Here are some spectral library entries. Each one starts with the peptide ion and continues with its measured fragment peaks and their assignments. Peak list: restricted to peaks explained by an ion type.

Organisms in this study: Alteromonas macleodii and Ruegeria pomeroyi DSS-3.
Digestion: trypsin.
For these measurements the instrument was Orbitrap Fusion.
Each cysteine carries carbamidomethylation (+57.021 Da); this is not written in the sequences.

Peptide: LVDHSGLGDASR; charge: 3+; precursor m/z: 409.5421
158.092   0.12 y1-NH3
159.076   0.07 int(AS)
173.056   0.06 int(GD)
175.119   0.34 y1
185.165   0.42 a2
207.088   0.05 int(HS-H2O)
213.159   0.06 b2
225.098   0.29 int(HS)
245.124   0.11 y2-NH3
253.093   0.65 int(DH)
258.145   0.05 int(SGL)
262.151   0.24 y2
315.176   0.07 y3-H2O
316.162   0.05 y3-NH3
322.114   0.10 int(DHS-H2O)
333.188   1.00 y3
340.125   0.10 int(DHS)
352.161   0.17 int(VDH)
397.145   0.08 int(DHSG)
439.192   0.05 int(VDHS)
441.214   0.19 y9-H2O++
448.215   0.24 y4
450.220   0.29 y9++
498.728   0.14 y10-H2O++
505.236   0.79 y5
507.733   0.15 y10++
548.262   0.11 y11-H2O++
557.267   0.14 y11++
581.302   0.08 a6
591.289   0.10 b6-H2O
609.297   0.21 b6
618.317   0.11 y6
675.341   0.47 y7
744.363   0.11 y8-H2O
762.373   0.79 y8
Conf.: confident

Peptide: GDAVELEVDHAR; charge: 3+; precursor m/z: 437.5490
159.076   0.10 int(DA-CO)
171.113   0.26 int(AV)
173.056   0.41 b2
175.119   0.47 y1
187.071   0.07 int(DA)
192.111   0.09 y3++
201.123   0.36 int(VE-CO)
209.103   0.06 int(HA)
215.139   0.75 int(EL-CO)
216.098   0.12 a3
225.098   0.07 int(DH-CO)
225.123   0.18 int(EL-H2O)
226.082   0.07 b3-H2O
229.117   0.31 int(VE)
243.134   0.36 int(EL)
244.092   0.39 b3
246.156   0.25 y2
249.624   0.07 y4++
253.093   0.08 int(DH)
299.159   0.15 y5++
300.155   0.11 int(AVE)
354.166   0.12 int(ELE-H2O)
354.674   0.23 y6-H2O++
363.679   0.11 y6++
366.187   0.07 y3-NH3
372.175   0.06 int(ELE)
383.214   1.00 y3
420.222   0.23 y7++
475.738   0.40 y8-H2O++
481.214   0.07 y4-NH3
484.743   0.10 y8++
498.241   0.66 y4
597.305   0.65 y5
708.341   0.13 y6-H2O
726.352   0.78 y6
839.436   0.40 y7
950.467   0.06 y8-H2O
968.479   0.21 y8
Conf.: confident

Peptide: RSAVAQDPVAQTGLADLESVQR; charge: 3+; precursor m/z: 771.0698
175.119   0.22 y1
240.134   0.57 int(SAV-H2O)
258.144   0.48 int(SAV)
297.155   0.58 int(SVQ-H2O)
315.166   0.30 int(SVQ)
413.215   0.46 b8++
489.278   0.33 y4
613.339   0.28 b6
618.320   0.27 y5
728.368   1.00 b7
731.405   0.33 y6
846.431   0.51 y7
917.468   0.62 y8
924.487   0.50 b9
995.526   0.37 b10
1030.554   0.18 y9
1087.573   0.49 y10
1123.587   0.18 b11
1188.621   0.34 y11
Conf.: confident

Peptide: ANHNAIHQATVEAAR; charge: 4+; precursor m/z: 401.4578
158.092   0.33 a2
175.119   0.86 y1
186.087   0.08 b2
229.130   0.21 y2-NH3
246.156   1.00 y2
251.150   0.08 int(IH)
266.126   0.09 int(HQ)
300.167   0.07 y3-NH3
302.645   0.07 b6-NH3++
305.135   0.08 b3-H2O
317.193   0.94 y3
323.146   0.14 b3
379.686   0.18 b7++
428.223   0.58 y4-H2O
435.204   0.17 b8-NH3++
436.232   0.06 int(HNAI)
443.718   0.51 b8++
446.236   0.90 y4
470.726   0.11 b9-NH3++
479.236   0.37 b9++
508.226   0.17 b5
520.755   0.48 b10-H2O++
529.760   0.12 b10++
545.303   0.11 y5
570.291   0.08 b11-H2O++
604.289   0.12 b6-NH3
621.309   0.15 b6
758.364   0.16 b7
Conf.: confident

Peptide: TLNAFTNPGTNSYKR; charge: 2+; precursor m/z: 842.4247
158.092   0.11 y1-NH3
175.119   0.17 y1
186.087   0.17 int(NA)
187.144   0.49 a2
215.139   0.26 b2
216.098   0.02 int(TN)
219.115   0.02 int(AF)
228.135   0.03 int(LN)
249.124   0.03 int(FT)
269.124   0.02 int(NPG)
299.172   0.03 int(LNA)
303.214   0.02 y2
311.173   0.02 b3-H2O
320.161   0.02 int(AFT)
329.181   0.31 b3
333.156   0.11 int(NAF)
363.167   0.02 int(FTN)
372.225   0.06 a4
382.209   0.06 b4-H2O
400.219   0.26 b4
434.204   0.03 int(NAFT)
461.741   0.04 y8++
466.280   0.02 y3
547.291   0.03 b5
553.315   0.03 y4
642.822   0.03 y11++
667.351   0.02 y5
735.353   0.03 y13++
768.399   0.04 y6
825.421   0.13 y7
905.453   0.09 y8-NH3
922.472   1.00 y8
1019.486   0.10 y9-NH3
1036.519   0.33 y9
1120.543   0.03 y10-NH3
1137.562   0.50 y10
1267.606   0.03 y11-NH3
1284.632   0.28 y11
1285.638   0.29 y11 isotope
1355.669   0.13 y12
1469.700   0.11 y13
1470.716   0.11 y13 isotope
Conf.: confident

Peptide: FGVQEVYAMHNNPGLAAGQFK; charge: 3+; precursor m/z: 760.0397
205.097   1.00 b2
294.180   0.46 y2
304.164   0.38 b3
479.262   0.52 y4
550.298   0.48 y5
621.339   0.51 y6
627.324   0.42 y12++
809.897   0.36 y15++
888.506   0.90 y9
1116.590   0.59 y11
1253.640   0.32 y12
Conf.: confident